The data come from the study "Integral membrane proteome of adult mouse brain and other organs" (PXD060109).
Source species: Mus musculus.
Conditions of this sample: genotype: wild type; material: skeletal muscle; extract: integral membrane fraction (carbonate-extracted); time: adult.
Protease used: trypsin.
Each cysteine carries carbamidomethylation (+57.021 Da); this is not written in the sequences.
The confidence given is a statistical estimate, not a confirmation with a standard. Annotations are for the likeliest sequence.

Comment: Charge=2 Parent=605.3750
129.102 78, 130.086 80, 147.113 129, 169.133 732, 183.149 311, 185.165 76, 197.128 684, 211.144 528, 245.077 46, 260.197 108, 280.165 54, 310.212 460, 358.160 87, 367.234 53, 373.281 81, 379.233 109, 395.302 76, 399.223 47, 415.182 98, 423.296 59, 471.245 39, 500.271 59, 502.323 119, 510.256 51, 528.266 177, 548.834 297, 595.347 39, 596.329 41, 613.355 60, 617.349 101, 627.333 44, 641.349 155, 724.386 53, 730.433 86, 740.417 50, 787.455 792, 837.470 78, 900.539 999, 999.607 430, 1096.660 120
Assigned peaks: 900.54 y8 | 787.46 y7 | 169.13 internal-PV-CO | 197.13 internal-PV | 211.14 b2 | 310.21 b3 | 999.61 y9 | 183.15 a2 | 548.83 y10++ | 147.11 y1 | 1096.66 y10 | 502.32 y4 | 260.20 y2 | 617.35 y5 | 415.18 internal-GLDE | 358.16 internal-LDE | 730.43 y6 | 373.28 y3 | 130.09 y1-NH3 | 837.47 b8 | 129.10 y1-H2O | 395.30 a4 | 423.30 b4 | 367.23 internal-PVIG | 399.22 internal-IGLD | 245.08 internal-DE | 595.35 internal-PVIGLD | 471.25 internal-LDEL
Call: LPVIGLDELLK
How sure: very high, 99%
Modified residues: none; Elemental formula: C57H100N12O16; Theoretical neutral mass: 1208.7380 Da; Bond coverage: 10 of 10; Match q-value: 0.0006